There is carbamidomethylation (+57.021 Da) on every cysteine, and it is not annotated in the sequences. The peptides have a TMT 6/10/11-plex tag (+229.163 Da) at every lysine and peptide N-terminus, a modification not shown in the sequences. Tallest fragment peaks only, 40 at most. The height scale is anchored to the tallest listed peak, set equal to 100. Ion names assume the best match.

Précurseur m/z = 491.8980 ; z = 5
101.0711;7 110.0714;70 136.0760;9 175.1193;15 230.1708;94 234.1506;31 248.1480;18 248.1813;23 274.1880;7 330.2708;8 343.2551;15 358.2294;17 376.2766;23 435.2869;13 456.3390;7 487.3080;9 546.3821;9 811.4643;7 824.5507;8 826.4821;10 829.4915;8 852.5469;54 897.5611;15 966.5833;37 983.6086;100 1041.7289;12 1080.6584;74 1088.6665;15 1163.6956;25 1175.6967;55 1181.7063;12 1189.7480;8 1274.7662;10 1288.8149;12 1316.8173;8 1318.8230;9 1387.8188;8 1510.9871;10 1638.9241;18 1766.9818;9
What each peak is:
  101.0711 Imm-Q
  110.0714 Imm-H
  175.1193 y1
  230.1708 tag ion
  248.1480 b2 2+
  358.2294 b1
  824.5507 a3
  852.5469 b3
  1080.6584 b5
  1088.6665 y7
  1163.6956 b6-H2O
  1175.6967 y8
  1181.7063 b6
  1274.7662 y9
Assignment: QHKLDTVSSKIELNR
Confidence: very strong
Modified residues: only the fixed ones
Molecular formula: C99[13C]12H190N27[15N]3O31
Precursor error: +0.4 ppm
Observed mass: 2454.454 Da
Residues the ladder does not order: L4-D5, S9-N14

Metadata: The biological material was derived from Homo sapiens. Experimental condition: strain: iPSC line with NKX2-1 GFP and SFTPC tdTomato reporters; material: iPSC-derived alveolar epithelial type 2 cells; genotype: doxycycline-inducible KRAS G12D in AAVS1; extract: whole proteome; tmt mix: doxycycline vs vehicle. The peptides result from digestion with trypsin. These spectra were measured on Q Exactive HF-X. Peaks come from MaxQuant's processed lists, in which most multiply charged fragments are given as 1+.